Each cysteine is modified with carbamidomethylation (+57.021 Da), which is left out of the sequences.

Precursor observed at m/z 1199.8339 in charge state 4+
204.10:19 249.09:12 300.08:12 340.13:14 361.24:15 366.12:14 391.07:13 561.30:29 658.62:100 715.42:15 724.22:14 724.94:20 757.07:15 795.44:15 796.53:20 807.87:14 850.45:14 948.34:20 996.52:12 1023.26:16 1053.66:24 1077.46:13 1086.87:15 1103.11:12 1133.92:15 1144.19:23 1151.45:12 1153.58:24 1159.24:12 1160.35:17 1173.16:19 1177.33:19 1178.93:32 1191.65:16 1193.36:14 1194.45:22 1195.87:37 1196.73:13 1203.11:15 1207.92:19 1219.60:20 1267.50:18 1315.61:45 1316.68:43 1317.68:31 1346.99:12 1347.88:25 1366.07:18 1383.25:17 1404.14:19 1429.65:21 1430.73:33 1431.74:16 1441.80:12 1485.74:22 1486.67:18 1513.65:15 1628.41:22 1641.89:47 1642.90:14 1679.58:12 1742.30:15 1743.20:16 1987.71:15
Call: TFTSQHFVQTPNKPDVTNENVFCIYQSAINPPHYELIYQR (confidence 90%)
Chemical formula: C217H319N57O65S | Monoisotopic mass: 4795.3129 Da | Precursor error: -1.3 ppm | Share of listed intensity explained: 28% | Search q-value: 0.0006 | Species: Homo sapiens | Precursor neutral mass: 4795.306 Da | Stretches of unproven order: T1-F2, T3-V8, Q9-T10, P11-E19, N20-V21, F22-C23, Y25-I29, P31-R40
Labelled peaks:
204.10 19 unassigned
249.09 12 b2
300.08 12 unassigned
340.13 14 unassigned
361.24 15 unassigned
366.12 14 unassigned
391.07 13 unassigned
561.30 29 y4-H2O or y8(2+)
658.62 100 y10(2+)
715.42 15 y11(2+)
724.22 14 unassigned
724.94 20 unassigned
757.07 15 unassigned
795.44 15 unassigned
796.53 20 unassigned
807.87 14 b14(2+) or y13(2+)
850.45 14 unassigned
948.34 20 b8
996.52 12 y16(2+)
1023.26 16 unassigned
1053.66 24 unassigned
1077.46 13 unassigned
1086.87 15 b19(2+)
1103.11 12 unassigned
1133.92 15 unassigned
1144.19 23 unassigned
1151.45 12 unassigned
1153.58 24 unassigned
1159.24 12 unassigned
1160.35 17 unassigned
1173.16 19 unassigned
1177.33 19 b10
1178.93 32 unassigned
1191.65 16 unassigned
1193.36 14 b21(2+)
1194.45 22 unassigned
1195.87 37 unassigned
1196.73 13 unassigned
1203.11 15 unassigned
1207.92 19 unassigned
1219.60 20 unassigned
1267.50 18 unassigned
1315.61 45 y10
1316.68 43 y10 13C
1317.68 31 unassigned
1346.99 12 b23(2+)
1347.88 25 unassigned
1366.07 18 unassigned
1383.25 17 unassigned
1404.14 19 unassigned
1429.65 21 y11
1430.73 33 unassigned
1431.74 16 unassigned
1441.80 12 unassigned
1485.74 22 unassigned
1486.67 18 unassigned
1513.65 15 unassigned
1628.41 22 unassigned
1641.89 47 unassigned
1642.90 14 unassigned
1679.58 12 unassigned
1742.30 15 unassigned
1743.20 16 unassigned
1987.71 15 unassigned

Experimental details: Species in the dataset: Homo sapiens and Human coronavirus OC43. The study maps the subcellular location of human proteins by immuno-capture of organelles and subcellular structures from HEK293 cells carrying CRISPR-introduced endogenous tags, followed by mass spectrometry. It also profiles how protein localization changes after infection with coronavirus OC43. A centrifugation-based nuclear/organelle/cytosol fractionation complements the immunoprecipitations. Recorded for this sample: strain: HEK293; material: cells. Proteins were cut into peptides with trypsin. The instrument was Orbitrap Fusion Lumos, and the fragmentation method was HCD. Expect fragment mass errors of up to 0.5 m/z.